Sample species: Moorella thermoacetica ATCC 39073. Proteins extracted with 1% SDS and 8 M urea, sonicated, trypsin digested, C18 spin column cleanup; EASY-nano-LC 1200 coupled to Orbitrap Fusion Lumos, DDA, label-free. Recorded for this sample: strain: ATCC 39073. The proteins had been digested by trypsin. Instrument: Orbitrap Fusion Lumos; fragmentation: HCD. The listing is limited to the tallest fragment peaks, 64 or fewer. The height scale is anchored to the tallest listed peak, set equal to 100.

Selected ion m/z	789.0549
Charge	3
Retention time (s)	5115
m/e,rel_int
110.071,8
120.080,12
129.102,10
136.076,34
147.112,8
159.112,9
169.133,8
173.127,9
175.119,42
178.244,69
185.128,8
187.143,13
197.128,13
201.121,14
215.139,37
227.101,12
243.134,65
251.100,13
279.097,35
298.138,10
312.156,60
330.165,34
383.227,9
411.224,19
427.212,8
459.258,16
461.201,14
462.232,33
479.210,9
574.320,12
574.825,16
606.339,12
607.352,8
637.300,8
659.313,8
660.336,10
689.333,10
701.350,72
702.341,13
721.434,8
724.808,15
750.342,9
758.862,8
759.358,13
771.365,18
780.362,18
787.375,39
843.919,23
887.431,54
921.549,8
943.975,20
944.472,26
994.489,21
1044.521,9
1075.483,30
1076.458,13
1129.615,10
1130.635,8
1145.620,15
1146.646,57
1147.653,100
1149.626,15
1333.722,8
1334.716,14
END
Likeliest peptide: YDVTLSLGDGLRPGC(cam)LADATDR
Chance of being right: 99%
Alternative assignments: none
Mods: carbamidomethylation on C15
Formula: C99H161N29O36S
Theoretical neutral mass: 2364.1380 Da
Precursor mass error: +2.1 ppm
Intensity explained: 35%
Bonds covered: 11 of 21
Peak assignments:
  175.119 y1
  462.232 y4
  1075.483 y10
  701.350 y13^2+
  758.862 y14^2+
  787.375 y15^2+
  843.919 y16^2+
  887.431 y17^2+
  943.975 y18^2+
  994.489 y19^2+
  279.097 b2
  479.210 b4
  750.342 y14-NH3^2+
  251.100 a2
  136.076 Imm-Y
  759.358 y14^2+ iso1
  944.472 y18^2+ iso1